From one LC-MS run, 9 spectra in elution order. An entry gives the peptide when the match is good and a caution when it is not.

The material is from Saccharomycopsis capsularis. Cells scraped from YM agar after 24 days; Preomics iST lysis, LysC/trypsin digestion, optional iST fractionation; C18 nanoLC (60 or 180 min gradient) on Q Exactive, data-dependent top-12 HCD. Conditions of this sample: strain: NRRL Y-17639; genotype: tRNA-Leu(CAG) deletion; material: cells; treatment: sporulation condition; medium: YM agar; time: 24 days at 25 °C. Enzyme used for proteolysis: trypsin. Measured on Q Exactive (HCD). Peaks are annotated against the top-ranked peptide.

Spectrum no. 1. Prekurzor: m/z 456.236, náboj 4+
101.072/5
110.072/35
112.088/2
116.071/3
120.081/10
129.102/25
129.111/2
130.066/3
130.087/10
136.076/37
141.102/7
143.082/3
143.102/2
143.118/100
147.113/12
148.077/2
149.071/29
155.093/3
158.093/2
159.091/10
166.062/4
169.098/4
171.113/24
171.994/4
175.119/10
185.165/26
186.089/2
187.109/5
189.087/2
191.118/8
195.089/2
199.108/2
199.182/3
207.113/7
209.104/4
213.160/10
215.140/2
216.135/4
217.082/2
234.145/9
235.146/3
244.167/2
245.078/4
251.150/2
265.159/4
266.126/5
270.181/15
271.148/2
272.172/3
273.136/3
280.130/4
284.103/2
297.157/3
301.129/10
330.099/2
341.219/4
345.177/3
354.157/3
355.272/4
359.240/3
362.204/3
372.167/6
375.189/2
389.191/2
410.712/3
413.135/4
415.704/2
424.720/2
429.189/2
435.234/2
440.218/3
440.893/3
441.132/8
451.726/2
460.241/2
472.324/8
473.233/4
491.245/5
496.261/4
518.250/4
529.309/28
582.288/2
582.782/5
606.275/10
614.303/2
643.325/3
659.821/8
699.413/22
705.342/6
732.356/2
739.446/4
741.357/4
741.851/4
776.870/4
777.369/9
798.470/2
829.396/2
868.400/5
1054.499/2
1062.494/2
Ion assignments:
147.113 → y1 +K
234.145 → y2 +S
362.204 → y3 +Q
491.245 → y4 +E
606.275 → y5 +D
705.342 → y6 +V
868.400 → y7 +Y
659.821 → y10++ +HQK(+57.02)
440.218 → y10+++
741.357 → y11++ +Y
776.870 → y12++ +A
518.250 → y12+++
171.113 → b2 +GL
270.181 → b3 +V
341.219 → b4 +A
129.102 → y1-H2O
130.087 → y1-NH3
216.135 → y2-H2O
345.177 → y3-NH3
473.233 → y4-H2O
582.288 → y9-H2O++
582.782 → y9-NH3++
732.356 → y11-H2O++
829.396 → b14-H2O++
143.118 → a2
451.726 → prec-H2O++++
185.165 → int LV-CO
213.160 → int LV
217.082 → int DE-CO
245.078 → int DE
266.126 → int HQ
273.136 → int YH-CO
301.129 → int YH
372.167 → int AYH
429.189 → int YHQ
614.303 → int YHQK(+57.02)
101.072 → immonium Q
110.072 → immonium H
136.076 → immonium Y
235.146 → y2 isotope
Call: GLVAYHQK(+57.02)YVDEQSK (prob. 60%); or GLVAYH(+57.02)QKYVDEQSK (prob. 15%)

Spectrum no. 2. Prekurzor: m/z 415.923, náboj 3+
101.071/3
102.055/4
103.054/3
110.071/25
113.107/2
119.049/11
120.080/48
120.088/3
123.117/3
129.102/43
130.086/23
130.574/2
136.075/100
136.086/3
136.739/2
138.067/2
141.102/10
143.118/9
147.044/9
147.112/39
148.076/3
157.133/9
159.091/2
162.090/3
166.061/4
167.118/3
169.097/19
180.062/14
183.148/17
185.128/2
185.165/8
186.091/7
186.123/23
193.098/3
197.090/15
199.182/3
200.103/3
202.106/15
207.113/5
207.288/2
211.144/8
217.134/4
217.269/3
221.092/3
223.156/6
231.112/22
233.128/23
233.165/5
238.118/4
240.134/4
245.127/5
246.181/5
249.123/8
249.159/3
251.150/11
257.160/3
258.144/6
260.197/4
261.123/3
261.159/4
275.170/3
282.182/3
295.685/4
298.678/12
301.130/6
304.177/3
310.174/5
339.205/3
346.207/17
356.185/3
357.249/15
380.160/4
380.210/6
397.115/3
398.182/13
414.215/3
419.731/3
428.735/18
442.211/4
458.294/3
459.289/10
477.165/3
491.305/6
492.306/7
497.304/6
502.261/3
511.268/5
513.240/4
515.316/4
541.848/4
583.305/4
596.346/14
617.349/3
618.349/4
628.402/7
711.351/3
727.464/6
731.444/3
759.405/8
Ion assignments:
147.112 → y1 +K
260.197 → y2 +I
357.249 → y3 +P
458.294 → y4 +T
515.316 → y5 +G
628.402 → y6 +L
727.464 → y7 +V
541.848 → y10++ +GIK(+57.02)
221.092 → b2 +YG
731.444 → b6
129.102 → y1-H2O
130.086 → y1-NH3
497.304 → y5-H2O
249.159 → y5-H2O++
502.261 → b4-NH3
193.098 → a2
136.075 → immonium Y
Call: YGIK(+57.02)VLGTPIK (prob. 75%)

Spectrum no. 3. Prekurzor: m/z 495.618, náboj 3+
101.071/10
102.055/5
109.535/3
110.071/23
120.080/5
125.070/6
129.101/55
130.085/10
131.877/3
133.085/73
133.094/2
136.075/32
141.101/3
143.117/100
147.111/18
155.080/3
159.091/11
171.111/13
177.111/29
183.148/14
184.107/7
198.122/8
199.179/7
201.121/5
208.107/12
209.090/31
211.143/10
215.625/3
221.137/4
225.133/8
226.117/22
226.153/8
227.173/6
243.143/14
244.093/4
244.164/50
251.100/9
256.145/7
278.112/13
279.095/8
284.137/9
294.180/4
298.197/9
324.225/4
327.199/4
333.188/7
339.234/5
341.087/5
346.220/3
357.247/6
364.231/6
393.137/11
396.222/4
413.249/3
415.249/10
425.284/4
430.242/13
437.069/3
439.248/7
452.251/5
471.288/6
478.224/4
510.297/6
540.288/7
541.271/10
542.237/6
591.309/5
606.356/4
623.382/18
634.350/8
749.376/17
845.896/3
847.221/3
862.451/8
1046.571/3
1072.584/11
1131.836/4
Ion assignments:
147.111 → y1 +K
244.164 → y2 +P
357.247 → y3 +L
471.288 → y4 +N
634.350 → y5 +Y
749.376 → y6 +D
413.249 → b4
510.297 → b5 +P
623.382 → b6 +I
130.085 → y1-NH3
226.153 → y2-H2O
339.234 → y3-H2O
396.222 → b4-NH3
198.122 → b4-H2O++
606.356 → b6-NH3
129.101 → a2
243.143 → a3
324.225 → int PII
393.137 → int DYN
439.248 → int PIID
136.075 → immonium Y
Call: GVNK(+14.02)PIIDYNLPK (prob. 45%)

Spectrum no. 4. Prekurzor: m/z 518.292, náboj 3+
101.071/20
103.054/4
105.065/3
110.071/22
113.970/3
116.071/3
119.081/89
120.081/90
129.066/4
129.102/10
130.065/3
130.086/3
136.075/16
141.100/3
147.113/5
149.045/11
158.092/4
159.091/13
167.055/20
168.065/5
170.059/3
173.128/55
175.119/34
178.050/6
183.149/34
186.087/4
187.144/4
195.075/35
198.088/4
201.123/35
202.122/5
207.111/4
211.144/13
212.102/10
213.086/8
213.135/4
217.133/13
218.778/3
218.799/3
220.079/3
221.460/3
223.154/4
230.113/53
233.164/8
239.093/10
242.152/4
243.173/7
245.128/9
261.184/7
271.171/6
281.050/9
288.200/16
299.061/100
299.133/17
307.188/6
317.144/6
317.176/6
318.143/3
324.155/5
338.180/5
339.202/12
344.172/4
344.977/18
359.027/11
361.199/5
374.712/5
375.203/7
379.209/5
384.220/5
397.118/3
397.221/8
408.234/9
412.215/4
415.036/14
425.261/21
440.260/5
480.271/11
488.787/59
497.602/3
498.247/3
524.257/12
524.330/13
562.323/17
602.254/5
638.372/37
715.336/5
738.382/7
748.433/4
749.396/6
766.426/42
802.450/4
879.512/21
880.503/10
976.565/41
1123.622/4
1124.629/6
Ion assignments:
175.119 → y1 +R
288.200 → y2 +I
425.261 → y3 +H
213.135 → y3++
524.330 → y4 +V
638.372 → y5 +N
766.426 → y6 +Q
879.512 → y7 +L
440.260 → y7++
976.565 → y8 +P
488.787 → y8++
562.323 → y9++ +F
230.113 → b2 +TQ
317.144 → b3 +S
158.092 → y1-NH3
408.234 → y3-NH3
749.396 → y6-NH3
375.203 → y6-NH3++
480.271 → y8-NH3++
212.102 → b2-H2O
213.086 → b2-NH3
299.133 → b3-H2O
412.215 → b4-H2O
173.128 → int SI-CO
183.149 → int PL-CO
201.123 → int SI
211.144 → int PL
217.133 → int FP-CO
245.128 → int FP
339.202 → int PLQ
101.071 → immonium Q
110.071 → immonium H
120.081 → immonium F
Call: TQSIFPLQNVHIR (prob. 99%)
Chemical formula: C70H113N21O19 | Calculated mass: 1551.8522 Da | Bond coverage: 11 of 12 | Cleavage: one end was not made by the enzyme

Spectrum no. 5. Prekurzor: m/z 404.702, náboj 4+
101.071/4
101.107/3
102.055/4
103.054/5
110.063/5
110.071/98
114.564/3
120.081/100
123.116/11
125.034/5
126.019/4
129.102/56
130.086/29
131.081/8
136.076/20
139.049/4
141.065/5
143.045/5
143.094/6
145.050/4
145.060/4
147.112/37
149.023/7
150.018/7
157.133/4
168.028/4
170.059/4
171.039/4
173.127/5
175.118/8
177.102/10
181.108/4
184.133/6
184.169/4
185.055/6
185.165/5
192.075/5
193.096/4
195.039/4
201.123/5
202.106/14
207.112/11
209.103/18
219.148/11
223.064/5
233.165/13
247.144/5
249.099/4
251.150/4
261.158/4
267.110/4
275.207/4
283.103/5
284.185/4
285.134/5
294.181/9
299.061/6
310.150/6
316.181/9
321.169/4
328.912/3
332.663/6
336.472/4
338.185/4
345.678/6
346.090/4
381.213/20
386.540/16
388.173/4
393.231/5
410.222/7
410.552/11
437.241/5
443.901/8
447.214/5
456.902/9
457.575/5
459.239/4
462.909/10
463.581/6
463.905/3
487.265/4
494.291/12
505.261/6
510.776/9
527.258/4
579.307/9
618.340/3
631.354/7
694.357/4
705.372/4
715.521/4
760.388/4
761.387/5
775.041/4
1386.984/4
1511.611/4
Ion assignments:
147.112 → y1 +K
294.181 → y2 +F
381.213 → y3 +S
494.291 → y4 +L
631.354 → y5 +H
316.181 → y5++
760.388 → y6 +E
437.241 → y7++ +L
510.776 → y8++ +F
579.307 → y9++ +H
386.540 → y9+++
410.222 → y10+++ +A
443.901 → y11+++ +T
462.909 → y12+++ +G
129.102 → y1-H2O
130.086 → y1-NH3
173.127 → int LS-CO
181.108 → int AH-CO
201.123 → int LS
209.103 → int AH
233.165 → int FL-CO
249.099 → int EH-H2O
251.150 → int HL
261.158 → int FL
267.110 → int EH
285.134 → int HF
310.150 → int TAH
527.258 → int HFLE
101.107 → immonium K
102.055 → immonium E
110.071 → immonium H
120.081 → immonium F
410.552 → y10+++ isotope
Call: NN(+0.98)GTAHFLEHLSFK (prob. 80%); or N(+0.98)NGTAHFLEHLSFK (prob. 10%)

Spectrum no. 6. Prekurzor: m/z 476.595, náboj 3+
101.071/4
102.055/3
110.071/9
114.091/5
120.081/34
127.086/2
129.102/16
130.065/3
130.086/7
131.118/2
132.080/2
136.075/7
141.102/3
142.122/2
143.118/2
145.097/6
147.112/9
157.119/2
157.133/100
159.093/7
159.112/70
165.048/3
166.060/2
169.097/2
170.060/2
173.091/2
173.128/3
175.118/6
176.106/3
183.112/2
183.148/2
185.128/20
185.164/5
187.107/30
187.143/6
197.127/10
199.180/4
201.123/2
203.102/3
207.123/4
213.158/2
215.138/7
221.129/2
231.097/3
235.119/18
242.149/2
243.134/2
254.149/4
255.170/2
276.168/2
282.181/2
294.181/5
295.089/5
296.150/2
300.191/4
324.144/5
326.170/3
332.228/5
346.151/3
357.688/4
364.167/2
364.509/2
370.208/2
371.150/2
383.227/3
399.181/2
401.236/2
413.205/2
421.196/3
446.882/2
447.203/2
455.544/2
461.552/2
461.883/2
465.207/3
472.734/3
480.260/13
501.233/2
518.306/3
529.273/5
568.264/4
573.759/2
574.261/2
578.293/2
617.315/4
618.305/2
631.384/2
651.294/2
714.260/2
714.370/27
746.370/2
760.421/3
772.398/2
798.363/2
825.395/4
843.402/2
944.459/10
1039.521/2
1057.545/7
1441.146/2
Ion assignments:
147.112 → y1 +K
294.181 → y2 +F
480.260 → y3 +W
617.315 → y4 +H
714.370 → y5 +P
357.688 → y5++
843.402 → y6 +E
944.459 → y7 +T
472.734 → y7++
1057.545 → y8 +L
529.273 → y8++
185.128 → b2 +AI
129.102 → y1-H2O
130.086 → y1-NH3
276.168 → y2-H2O
825.395 → y6-H2O
413.205 → y6-H2O++
1039.521 → y8-H2O
254.149 → b3-H2O
157.133 → a2
159.112 → int SV-CO
169.097 → int SV-H2O
173.128 → int IS-CO
183.112 → int IS-H2O
185.164 → int VL-CO
187.107 → int SV
187.143 → int LT-CO
197.127 → int LT-H2O
201.123 → int IS
203.102 → int TE-CO
207.123 → int PH-CO
213.158 → int VL
215.138 → int LT
231.097 → int TE
235.119 → int PH
282.181 → int ISV-H2O
296.150 → int HW-CO
300.191 → int ISV
324.144 → int HW
401.236 → int SVLT
421.196 → int PHW
465.207 → int TEPH
568.264 → int PHWF
102.055 → immonium E
110.071 → immonium H
120.081 → immonium F
159.093 → immonium W
Call: AISVLTEPHWFK (prob. 99%)
Chemical formula: C69H102N16O17 | Calculated mass: 1426.7609 Da | Bond coverage: 9 of 11 | Cleavage: one end was not made by the enzyme

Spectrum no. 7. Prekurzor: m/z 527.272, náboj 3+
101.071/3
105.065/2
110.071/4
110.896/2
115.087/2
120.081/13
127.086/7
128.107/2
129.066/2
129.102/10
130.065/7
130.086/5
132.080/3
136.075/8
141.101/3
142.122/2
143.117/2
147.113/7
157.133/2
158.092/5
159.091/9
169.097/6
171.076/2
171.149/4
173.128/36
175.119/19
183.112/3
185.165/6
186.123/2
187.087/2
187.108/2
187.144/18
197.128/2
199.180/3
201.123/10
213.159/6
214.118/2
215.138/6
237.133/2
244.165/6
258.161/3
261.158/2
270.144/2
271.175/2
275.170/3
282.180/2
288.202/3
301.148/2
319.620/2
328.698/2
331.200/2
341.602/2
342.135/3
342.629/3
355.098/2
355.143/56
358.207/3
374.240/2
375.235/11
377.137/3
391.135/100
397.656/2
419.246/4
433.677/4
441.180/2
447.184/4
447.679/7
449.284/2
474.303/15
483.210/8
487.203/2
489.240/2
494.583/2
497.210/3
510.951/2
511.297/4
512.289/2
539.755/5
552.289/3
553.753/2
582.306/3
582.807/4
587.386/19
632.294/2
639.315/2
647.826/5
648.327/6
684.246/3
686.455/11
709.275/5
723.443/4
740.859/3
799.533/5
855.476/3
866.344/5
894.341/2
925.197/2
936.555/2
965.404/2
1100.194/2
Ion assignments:
175.119 → y1 +R
288.202 → y2 +L
375.235 → y3 +S
474.303 → y4 +V
587.386 → y5 +L
686.455 → y6 +V
799.533 → y7 +I
582.306 → y11++
647.826 → y12++ +M
740.859 → y13++ +W
894.341 → b8
158.092 → y1-NH3
271.175 → y2-NH3
358.207 → y3-NH3
639.315 → y12-NH3++
258.161 → a2
159.091 → immonium W
582.807 → y11++ isotope
648.327 → y12++ isotope
Call: VWMGPGDIVLVSLR + a calcium ion in place of two protons (+37.947 Da) (site open) (prob. 90%)

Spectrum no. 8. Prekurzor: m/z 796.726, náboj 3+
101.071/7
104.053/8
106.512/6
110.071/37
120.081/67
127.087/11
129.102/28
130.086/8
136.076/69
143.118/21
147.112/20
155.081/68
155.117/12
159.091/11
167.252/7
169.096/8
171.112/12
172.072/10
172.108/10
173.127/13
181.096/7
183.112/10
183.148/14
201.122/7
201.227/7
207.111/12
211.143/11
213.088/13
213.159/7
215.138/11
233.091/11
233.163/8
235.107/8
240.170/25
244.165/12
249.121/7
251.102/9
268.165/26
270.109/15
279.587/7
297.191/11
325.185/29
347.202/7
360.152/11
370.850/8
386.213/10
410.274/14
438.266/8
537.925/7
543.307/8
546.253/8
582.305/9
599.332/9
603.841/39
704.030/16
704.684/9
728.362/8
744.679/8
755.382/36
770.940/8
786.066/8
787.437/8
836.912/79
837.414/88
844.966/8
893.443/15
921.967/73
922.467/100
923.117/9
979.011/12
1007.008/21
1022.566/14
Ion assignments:
386.213 → y4
599.332 → y6 +GR
603.841 → y11++
755.382 → y14++ +GMD
836.912 → y15++ +Y
893.443 → y16++ +I
921.967 → y17++ +G
1007.008 → y19++ +GI
704.030 → y20+++ +P
546.253 → b5
582.305 → y6-NH3
251.102 → a2
268.165 → int PGI
270.109 → int DPG
325.185 → int PGIG
438.266 → int PGIGI
104.053 → immonium M
120.081 → immonium F
136.076 → immonium Y
837.414 → y15++ isotope
922.467 → y17++ isotope
Call: YDPGIGIYGMDFYVVVGRPGGR (prob. 90%)
Chemical formula: C110H162N28O30S | Calculated mass: 2387.1732 Da | Bond coverage: 9 of 21

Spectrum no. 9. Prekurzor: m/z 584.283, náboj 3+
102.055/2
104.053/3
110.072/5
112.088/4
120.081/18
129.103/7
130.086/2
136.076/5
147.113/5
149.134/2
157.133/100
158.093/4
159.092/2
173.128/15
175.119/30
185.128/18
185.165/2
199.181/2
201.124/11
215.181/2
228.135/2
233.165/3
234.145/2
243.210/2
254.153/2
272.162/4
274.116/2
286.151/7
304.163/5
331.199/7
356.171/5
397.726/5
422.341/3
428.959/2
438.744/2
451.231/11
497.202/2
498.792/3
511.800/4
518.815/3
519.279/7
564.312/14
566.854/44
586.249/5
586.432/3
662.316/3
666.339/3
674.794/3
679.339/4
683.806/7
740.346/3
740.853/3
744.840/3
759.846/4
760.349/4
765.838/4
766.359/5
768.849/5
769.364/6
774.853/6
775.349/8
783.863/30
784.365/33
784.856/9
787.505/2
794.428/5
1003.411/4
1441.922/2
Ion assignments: -
Call: no peptide assigned